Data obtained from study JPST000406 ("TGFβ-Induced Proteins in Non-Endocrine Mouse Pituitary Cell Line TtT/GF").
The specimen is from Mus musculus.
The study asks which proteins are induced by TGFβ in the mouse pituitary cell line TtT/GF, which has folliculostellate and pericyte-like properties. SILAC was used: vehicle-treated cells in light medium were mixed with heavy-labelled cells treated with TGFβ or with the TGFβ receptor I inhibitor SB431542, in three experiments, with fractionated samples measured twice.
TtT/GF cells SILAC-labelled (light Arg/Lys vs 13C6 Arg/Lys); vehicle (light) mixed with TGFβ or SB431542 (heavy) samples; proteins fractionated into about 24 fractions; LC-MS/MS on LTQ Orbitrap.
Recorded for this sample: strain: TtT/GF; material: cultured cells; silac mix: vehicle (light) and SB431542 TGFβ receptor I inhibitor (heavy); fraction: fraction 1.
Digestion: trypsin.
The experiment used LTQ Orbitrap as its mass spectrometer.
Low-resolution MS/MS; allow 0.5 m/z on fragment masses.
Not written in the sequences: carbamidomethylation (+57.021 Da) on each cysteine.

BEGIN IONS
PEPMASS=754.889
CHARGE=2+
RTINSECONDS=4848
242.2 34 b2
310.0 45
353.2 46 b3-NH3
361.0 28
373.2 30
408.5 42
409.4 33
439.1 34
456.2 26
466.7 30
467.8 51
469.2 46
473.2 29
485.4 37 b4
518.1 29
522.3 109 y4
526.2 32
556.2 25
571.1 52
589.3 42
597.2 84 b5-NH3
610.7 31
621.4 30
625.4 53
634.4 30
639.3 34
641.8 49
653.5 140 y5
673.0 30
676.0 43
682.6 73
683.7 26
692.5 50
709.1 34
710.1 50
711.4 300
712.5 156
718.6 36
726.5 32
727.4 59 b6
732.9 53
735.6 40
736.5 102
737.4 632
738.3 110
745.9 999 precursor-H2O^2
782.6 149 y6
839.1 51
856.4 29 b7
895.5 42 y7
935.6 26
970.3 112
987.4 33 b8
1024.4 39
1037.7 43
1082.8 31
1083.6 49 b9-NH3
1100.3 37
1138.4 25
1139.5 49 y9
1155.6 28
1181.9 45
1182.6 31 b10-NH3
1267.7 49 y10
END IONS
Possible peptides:
* QLQDELEMLVER(+6) | 99%
PTMs: a heavy SILAC label on R12 | Formula: C57[13C]6H107N17O23S | Matched intensity: 39% | Cleavages seen: 7 of 11 | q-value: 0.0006 | Protein match: 26S proteasome non-ATPase regulatory subunit 2 (Psmd2, Q8VDM4) | Protein's organism: Mus musculus | Precursor neutral mass: 1507.763 Da | Order not fixed by the main ion series: Q1-L2, L9-R12